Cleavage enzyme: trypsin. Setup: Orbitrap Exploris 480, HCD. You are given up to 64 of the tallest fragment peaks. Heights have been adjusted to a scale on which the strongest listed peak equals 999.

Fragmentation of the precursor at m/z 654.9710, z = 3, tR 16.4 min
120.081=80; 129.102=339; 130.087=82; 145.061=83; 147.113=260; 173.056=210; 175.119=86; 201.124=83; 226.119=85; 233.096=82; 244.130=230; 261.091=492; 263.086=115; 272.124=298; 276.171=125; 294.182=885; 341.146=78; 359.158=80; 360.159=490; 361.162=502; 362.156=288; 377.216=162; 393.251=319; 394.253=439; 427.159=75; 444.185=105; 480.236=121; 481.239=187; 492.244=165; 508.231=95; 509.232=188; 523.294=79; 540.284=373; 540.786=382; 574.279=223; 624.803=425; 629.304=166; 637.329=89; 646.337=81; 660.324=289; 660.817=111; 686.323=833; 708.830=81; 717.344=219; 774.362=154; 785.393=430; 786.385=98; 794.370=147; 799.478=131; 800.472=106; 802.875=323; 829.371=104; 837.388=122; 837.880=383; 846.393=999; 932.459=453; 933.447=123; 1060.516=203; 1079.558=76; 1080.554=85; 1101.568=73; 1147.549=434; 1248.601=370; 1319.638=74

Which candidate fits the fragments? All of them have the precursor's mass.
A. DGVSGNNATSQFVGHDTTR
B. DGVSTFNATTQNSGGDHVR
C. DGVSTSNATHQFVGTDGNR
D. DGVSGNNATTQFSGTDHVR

Answer: A
Count the b and y ions that match: 22 for A, 6 for B, 8 for C and 14 for D.

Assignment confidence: 99%
Ions assigned:
120.081 F immonium
145.061 a2
173.056 b2
175.119 y1
244.130 a3
272.124 b3
276.171 y2
341.146 b4-H2O
359.158 b4
377.216 y3
492.244 y4
574.279 y10(2+)
624.803 y11(2+)
629.304 y5
660.324 y12(2+)
686.323 y6
708.830 y13-NH3(2+)
717.344 y13(2+)
774.362 y14(2+)
785.393 y7
794.370 y15-NH3(2+)
802.875 y15(2+)
837.388 y16-H2O(2+)
837.880 y16-NH3(2+)
846.393 y16(2+)
932.459 y8
1060.516 y9
1147.549 y10
1248.601 y11
1319.638 y12